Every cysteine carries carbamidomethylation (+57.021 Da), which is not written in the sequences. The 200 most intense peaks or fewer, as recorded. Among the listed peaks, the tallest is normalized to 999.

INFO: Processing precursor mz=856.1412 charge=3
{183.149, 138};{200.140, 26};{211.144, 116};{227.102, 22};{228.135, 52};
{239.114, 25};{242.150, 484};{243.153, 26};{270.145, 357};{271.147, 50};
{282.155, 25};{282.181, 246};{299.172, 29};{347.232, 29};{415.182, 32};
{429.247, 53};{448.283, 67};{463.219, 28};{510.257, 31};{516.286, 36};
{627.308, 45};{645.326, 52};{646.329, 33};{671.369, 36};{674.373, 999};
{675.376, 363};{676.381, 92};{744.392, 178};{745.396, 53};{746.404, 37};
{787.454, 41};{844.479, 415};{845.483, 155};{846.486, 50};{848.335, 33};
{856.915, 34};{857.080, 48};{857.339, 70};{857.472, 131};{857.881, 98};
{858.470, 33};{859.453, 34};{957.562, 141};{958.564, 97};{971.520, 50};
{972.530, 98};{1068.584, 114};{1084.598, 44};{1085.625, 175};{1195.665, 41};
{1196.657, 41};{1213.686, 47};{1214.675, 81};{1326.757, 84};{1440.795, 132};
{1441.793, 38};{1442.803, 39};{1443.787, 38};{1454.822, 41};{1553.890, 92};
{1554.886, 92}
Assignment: (+42.01)-AGVPIAFSEVLNLQQLGIPETSIK - very strong, 99%
PTMs: acetylation on the N-terminus | Precursor error: -1.4 ppm | Intensity explained: 80%
Assignments: y3 347.232, y4 448.283, y6 674.373, y7 787.454, y8 844.479, y9 957.562, y10 1085.625, y11 1213.686, y12 1326.757, y13 1440.795, y14 1553.890, b3 270.145, y10-NH3 1068.584, y11-H2O 1195.665, y11-NH3 1196.657, a3 242.150, int. PI-CO 183.149, int. LN-CO 200.140, int. PI 211.144, int. PE 227.102, int. LN 228.135, int. PIA 282.181, int. QLG 299.172, int. PETS 415.182, int. PIAF 429.247, int. FSEV 463.219, int. PIAFS 516.286, int. PIAFSE 645.326, a3+i 243.153, b3+i 271.147, int. PIAFSE+i 646.329, y6+i 675.376, y6+2i 676.381, y8+i 845.483, y8+2i 846.486, y9+i 958.564, y13+i 1441.793, y13+2i 1442.803, y14+i 1554.886

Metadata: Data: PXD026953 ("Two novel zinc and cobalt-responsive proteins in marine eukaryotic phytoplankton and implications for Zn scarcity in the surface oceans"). The study asks how marine diatoms respond at the proteome level to scarce zinc and cobalt, and identifies two Zn/Co responsive proteins (ZCRP-A and ZCRP-B). In this dataset, Thalassiosira pseudonana cultures grown with added zinc (no cobalt) or with a range of added cobalt (no zinc) were analysed by label-free global proteomics. Recorded for this sample: organism: Thalassiosira pseudonana; strain: CCMP1335; material: whole cells; treatment: zinc added (no cobalt); time: log phase; medium: EDTA-buffered trace metal seawater medium. The digestion used trypsin. For these measurements the instrument was Q Exactive.